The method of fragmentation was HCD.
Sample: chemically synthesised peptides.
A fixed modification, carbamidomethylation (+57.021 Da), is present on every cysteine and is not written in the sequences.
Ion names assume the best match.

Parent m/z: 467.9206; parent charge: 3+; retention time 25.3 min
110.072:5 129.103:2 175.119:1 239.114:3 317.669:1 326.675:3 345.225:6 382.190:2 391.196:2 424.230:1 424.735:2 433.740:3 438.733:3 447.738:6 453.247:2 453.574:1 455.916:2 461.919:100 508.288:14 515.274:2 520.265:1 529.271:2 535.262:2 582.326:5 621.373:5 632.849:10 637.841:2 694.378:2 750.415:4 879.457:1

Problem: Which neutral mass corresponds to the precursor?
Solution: The value is 1400.740 Da, the product of (m/z − 1.00728) and 3.

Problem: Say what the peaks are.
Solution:
175.119 → y1 +R
345.225 → y3 +GL
508.288 → y4 +Y
621.373 → y5 +L
750.415 → y6 +E
879.457 → y7 +E
582.326 → y10 2+ +GKV
632.849 → y11 2+ +T
239.114 → b2 +HT
424.230 → b4 +GK
326.675 → b6 2+ +VE
391.196 → b7 2+ +E
447.738 → b8 2+ +L
529.271 → b9 2+ +Y
317.669 → b6-H2O 2+
382.190 → b7-H2O 2+
438.733 → b8-H2O 2+
520.265 → b9-H2O 2+
461.919 → precursor-H2O 3+
110.072 → imm H

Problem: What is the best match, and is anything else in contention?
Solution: HTGKVEELYGLR
Probability: 0.99
Close rivals: none found

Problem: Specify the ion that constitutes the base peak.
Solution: The ion precursor-H2O 3+ accounts for m/z 461.919: the whole peptide after loss of water.

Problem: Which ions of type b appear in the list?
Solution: b2, b4, b6, b7, b8 and b9.

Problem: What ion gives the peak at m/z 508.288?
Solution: m/z 508.288, ion y4, the last 4 residues (YGLR), charge 1+.

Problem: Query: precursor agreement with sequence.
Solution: Calculation gives m/z 467.9210, hence an error of -0.9 ppm.